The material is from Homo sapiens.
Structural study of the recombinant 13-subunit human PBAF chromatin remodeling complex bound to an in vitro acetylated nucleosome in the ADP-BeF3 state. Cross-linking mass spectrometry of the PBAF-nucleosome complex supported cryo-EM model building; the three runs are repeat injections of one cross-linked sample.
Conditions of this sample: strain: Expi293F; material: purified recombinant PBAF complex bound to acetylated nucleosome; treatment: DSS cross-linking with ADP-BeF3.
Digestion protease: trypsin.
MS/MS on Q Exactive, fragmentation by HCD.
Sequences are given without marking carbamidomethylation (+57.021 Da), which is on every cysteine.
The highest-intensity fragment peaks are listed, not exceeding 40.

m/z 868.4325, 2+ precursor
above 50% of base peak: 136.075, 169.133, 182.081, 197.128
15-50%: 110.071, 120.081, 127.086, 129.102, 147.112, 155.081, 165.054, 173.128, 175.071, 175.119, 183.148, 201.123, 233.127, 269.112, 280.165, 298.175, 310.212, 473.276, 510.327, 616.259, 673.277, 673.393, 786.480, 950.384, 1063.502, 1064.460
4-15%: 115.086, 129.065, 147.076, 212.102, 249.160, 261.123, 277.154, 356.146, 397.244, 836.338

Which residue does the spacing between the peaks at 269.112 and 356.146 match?
A residue mass of 87.032, that of serine (S), matches the observed gap of 87.034.

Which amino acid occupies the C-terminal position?
Y, that is, tyrosine.

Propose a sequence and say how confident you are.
{"VTPVLYLNYGPYSSY": "99%"}

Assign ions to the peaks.
182.081 is y1; 269.112 is y2; 356.146 is y3; 616.259 is y5; 673.277 is y6; 836.338 is y7; 950.384 is y8; 201.123 is b2; 298.175 is b3; 397.244 is b4; 510.327 is b5; 673.393 is b6; 786.480 is b7; 280.165 is b3-18; 173.128 is a2; 127.086 is int GP-28; 147.076 is int SS-28; 155.081 is int GP; 169.133 is int PV-28; 175.071 is int SS; 197.128 is int PV; 233.127 is int PY-28; 249.160 is int LY-28; 261.123 is int PY; 277.154 is int LY; 310.212 is int PVL; 473.276 is int PVLY; 136.075 is immonium Y